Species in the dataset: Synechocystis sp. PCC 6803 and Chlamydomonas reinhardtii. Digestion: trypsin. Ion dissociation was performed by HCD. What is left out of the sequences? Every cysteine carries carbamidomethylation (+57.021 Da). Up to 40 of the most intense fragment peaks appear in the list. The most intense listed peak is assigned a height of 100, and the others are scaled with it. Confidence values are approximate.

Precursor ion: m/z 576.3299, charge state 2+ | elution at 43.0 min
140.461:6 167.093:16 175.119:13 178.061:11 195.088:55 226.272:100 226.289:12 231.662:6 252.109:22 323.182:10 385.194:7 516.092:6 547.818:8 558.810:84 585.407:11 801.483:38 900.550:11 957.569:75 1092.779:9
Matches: {"GHGVSEVVVLR": "secure"}
Modified residues: none | Theoretical neutral mass: 1150.6459 Da | Error: -0.5 ppm | Bonds covered: 6 of 10 | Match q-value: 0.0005 | From protein: Uncharacterized protein (CHLRE_13g576400v5, A8HT91) | Position in protein: 123-133 | Stretches of unproven order: S5-E6, V7-L10
Ion assignments:
ion	m/z
y1 +R	175.119
y5	585.407
y7 +SE	801.483
y8 +V	900.550
y9 +G	957.569
y10++ +H	547.818
b2 +GH	195.088
b3 +G	252.109
a2	167.093